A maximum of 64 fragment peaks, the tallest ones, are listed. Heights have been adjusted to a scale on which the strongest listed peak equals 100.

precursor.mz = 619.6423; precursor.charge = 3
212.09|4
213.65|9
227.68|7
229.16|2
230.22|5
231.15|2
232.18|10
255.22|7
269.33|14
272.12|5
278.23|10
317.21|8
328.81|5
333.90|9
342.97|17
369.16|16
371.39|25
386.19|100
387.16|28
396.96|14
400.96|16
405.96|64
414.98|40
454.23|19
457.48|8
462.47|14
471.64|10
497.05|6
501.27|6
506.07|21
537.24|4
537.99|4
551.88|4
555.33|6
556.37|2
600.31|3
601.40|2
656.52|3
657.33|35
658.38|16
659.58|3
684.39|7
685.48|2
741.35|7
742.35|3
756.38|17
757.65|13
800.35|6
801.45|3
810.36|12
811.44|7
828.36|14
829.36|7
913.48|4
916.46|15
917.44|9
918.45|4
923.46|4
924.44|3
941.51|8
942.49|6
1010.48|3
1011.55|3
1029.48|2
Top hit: (tmt)-SHTEGSLC(cam)VGVDPNR (prob. 99%)
Mods: a TMT 6/10/11-plex tag on the N-terminus and carbamidomethylation on C8 | Monoisotopic mass: 1855.9050 Da | Explained intensity: 68% | Bonds covered: 12 of 14 | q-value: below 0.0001 | Source protein: Carboxypeptidase A1 (Cpa1, Q7TPZ8) | Residues: 241-255 | Protein's organism: Mus musculus | Measured neutral mass: 1855.905 Da | Order not fixed by the main ion series: P13-R15
Ions assigned: 386.19 y(3), 414.98 b(6) 2+, 657.33 y(6), 387.16 y(3) isotope, 371.39 b(5) 2+, 454.23 b(2), 756.38 y(7), 342.97 b(4) 2+, 658.38 y(6) isotope, 369.16 y(3)-NH3, 916.46 y(8), 828.36 b(6), 462.47 b(7)-H2O 2+, 810.36 b(6)-H2O, 471.64 b(7) 2+, 278.23 b(3) 2+, 917.44 y(8) isotope, 941.51 b(7), 317.21 b(1), 684.39 b(4), 829.36 b(6) isotope, 811.44 b(6)-H2O isotope, 741.35 b(5), 227.68 b(2) 2+, 555.33 b(3), 501.27 y(4), 800.35 a(6), 942.49 b(7) isotope, 272.12 y(2)-NH3, 537.24 b(3)-H2O, 923.46 b(7)-H2O, 742.35 b(5) isotope, 600.31 y(5), 924.44 b(7)-H2O isotope, 685.48 b(4) isotope, 556.37 b(3) isotope, 1029.48 y(9)

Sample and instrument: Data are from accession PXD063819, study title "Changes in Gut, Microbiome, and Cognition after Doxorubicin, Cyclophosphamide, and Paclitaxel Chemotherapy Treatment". The sample originates from Mus musculus. The proteins were cleaved with trypsin. The experiment used Orbitrap Eclipse as its mass spectrometer. Fragments were measured at unit resolution, so match them within 0.5 m/z.